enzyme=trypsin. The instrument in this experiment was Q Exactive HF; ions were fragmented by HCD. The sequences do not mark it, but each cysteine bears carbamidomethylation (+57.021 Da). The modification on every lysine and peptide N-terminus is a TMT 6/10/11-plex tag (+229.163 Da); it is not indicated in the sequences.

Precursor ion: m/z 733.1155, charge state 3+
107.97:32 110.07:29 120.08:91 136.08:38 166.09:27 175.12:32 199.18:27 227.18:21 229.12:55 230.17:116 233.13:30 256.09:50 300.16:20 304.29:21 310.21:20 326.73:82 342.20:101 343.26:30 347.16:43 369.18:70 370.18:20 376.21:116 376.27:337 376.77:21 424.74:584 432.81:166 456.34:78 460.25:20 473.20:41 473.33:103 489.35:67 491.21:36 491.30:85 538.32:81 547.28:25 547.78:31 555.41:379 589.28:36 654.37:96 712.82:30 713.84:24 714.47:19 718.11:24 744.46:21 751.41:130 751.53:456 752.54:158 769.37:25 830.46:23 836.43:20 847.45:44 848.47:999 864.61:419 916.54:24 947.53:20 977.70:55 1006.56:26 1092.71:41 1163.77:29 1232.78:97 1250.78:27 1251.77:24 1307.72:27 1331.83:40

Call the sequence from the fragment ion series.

Precursor record: m/z 733.1155 | charge 3+ | neutral mass 2196.325 Da.

y fragments, read from the C-terminus, starting with one water and one proton (19.018):
y1 376.27: +357.25 = K(+229.16)
y2 491.30: +115.03 = D
y3 654.37: +163.07 = Y
y4 751.41: +97.04 = P
y5 848.47: +97.06 = P
y6 947.53: +99.06 = V
Interval from the last y ion to the full peptide (MH+): 1249.80 = an unresolved gap

The b series is read from the N-terminus and starts from a proton (1.007):
b1 343.26: +342.25 = L/I with the terminal +229.16
b2 456.34: +113.08 = L/I
b3 555.41: +99.07 = V
b5 751.53: +196.12 = a gap that could be P + V
b6 864.61: +113.08 = L/I
b7 977.70: +113.09 = L/I
b8 1092.71: +115.01 = D
b10 1250.78: +158.07 = a gap that could be A + S, or G + T

Combined: LLV(196.12 Da)LLD(158.07 Da)VPPYDK. These steps give only the mass of each gap. L = Leu or Ile.

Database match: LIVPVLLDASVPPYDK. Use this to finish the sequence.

196.12: PV, 196.121 by calculation
158.07: AS, 158.069 by calculation
Whole peptide: calculated 2196.318 Da, measured 2196.325.

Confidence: confident
Assignments: 848.47: y5, 424.74: y5(2+), 751.53: b5, 864.61: b6, 555.41: b3, 376.27: y1, 751.41: y4, 376.21: y4(2+), 230.17: intact tag, 342.20: int. LLD, 1232.78: b10-H2O, 654.37: y3, 491.30: y2, 538.32: int. PVLLD, 456.34: b2, 977.70: b7, 229.12: int. LD, 1092.71: b8, 473.20: int. PPYD, 1331.83: b11-H2O, 136.08: imm. Y, 343.26: b1, 1163.77: b9, 1250.78: b10, 199.18: int. LL-CO, 830.46: y5-H2O, 227.18: int. LL, 300.16: int. LDA, 947.53: y6, 310.21: int. IVP